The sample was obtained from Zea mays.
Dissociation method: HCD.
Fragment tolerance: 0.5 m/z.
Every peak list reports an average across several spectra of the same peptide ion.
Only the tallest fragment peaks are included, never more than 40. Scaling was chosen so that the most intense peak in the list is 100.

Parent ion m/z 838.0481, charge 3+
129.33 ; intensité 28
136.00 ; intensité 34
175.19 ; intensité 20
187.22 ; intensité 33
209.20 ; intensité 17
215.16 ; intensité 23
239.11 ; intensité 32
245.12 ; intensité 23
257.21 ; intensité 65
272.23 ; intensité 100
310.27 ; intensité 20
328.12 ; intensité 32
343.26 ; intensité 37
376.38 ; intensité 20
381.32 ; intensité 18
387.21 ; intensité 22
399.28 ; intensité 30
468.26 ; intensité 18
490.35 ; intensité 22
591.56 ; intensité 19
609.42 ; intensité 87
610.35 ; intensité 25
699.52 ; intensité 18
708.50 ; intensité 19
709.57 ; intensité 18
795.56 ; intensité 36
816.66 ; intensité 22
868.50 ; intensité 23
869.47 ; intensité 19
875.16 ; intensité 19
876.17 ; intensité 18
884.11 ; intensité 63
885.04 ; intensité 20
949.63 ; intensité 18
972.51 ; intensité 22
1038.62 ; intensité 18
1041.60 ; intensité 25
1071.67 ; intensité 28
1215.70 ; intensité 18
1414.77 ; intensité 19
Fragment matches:
y2 +HT: 257.21
y2++: 129.33
y3 +A: 328.12
y4 +A: 399.28
y6 +PI: 609.42
y7 +V: 708.50
y8 +S: 795.56
y10 +FV: 1041.60
y12 +SS: 1215.70
y17++: 884.11
y18++ +M: 949.63
y20++ +DE: 1071.67
b3 +VGD: 272.23
y3-H2O: 310.27
y4-H2O: 381.32
y17-H2O++: 875.16
b5-H2O: 468.26
a4: 343.26
y6 13C: 610.35
Best candidate: VGDVDEMPDDSHSSFVSVPIAAHT
Confidence: 99%
Elemental formula: C107H162N28O40S
Calculated monoisotopic mass: 2511.1224 Da
Backbone bonds with an ion: 12 of 23